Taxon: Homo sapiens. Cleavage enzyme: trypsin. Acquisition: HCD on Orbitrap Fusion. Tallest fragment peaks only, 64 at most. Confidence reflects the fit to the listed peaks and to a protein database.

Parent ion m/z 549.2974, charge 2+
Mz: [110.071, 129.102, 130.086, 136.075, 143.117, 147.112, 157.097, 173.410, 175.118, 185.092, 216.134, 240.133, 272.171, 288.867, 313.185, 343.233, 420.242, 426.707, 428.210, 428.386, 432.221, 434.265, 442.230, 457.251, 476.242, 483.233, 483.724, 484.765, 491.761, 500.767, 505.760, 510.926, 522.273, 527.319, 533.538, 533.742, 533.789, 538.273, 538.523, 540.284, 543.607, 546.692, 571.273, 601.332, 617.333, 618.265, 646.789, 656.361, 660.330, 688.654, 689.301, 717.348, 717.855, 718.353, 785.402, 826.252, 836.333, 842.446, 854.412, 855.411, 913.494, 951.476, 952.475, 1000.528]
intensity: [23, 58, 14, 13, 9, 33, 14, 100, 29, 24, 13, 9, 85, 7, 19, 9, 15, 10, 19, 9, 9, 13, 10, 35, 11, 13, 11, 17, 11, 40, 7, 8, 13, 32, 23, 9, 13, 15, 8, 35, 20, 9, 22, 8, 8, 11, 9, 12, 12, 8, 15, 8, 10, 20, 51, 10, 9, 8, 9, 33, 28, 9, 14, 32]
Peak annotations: y_1-H2O (129.102) | y_1-NH3 (130.086) | y_1 (147.112) | a_2 (157.097) | b_2 (185.092) | b_3 (313.185) | y_3 (343.233) | b_8(2+) (426.707) | b_4 (442.230) | y_8(2+) (457.251) | b_9(2+) (476.242) | y_9-H2O(2+) (491.761) | y_9(2+) (500.767) | y_5 (527.319) | precursor-H2O(2+) (540.284) | b_5 (571.273) | y_6 (656.361) | y_7 (785.402) | y_8 (913.494) | b_9 (951.476) | y_9 (1000.528)
Best match: PSKEEPSPVK [0.99]
Monoisotopic mass: 1096.5764 Da | Precursor mass error: +3.5 ppm | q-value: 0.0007 | Protein match: Microtubule-associated protein 1B (MAP1B, P46821) | Residues: 608-617 | Cleavage: one end was not made by the enzyme | Order not shown by the fragments: P6-S7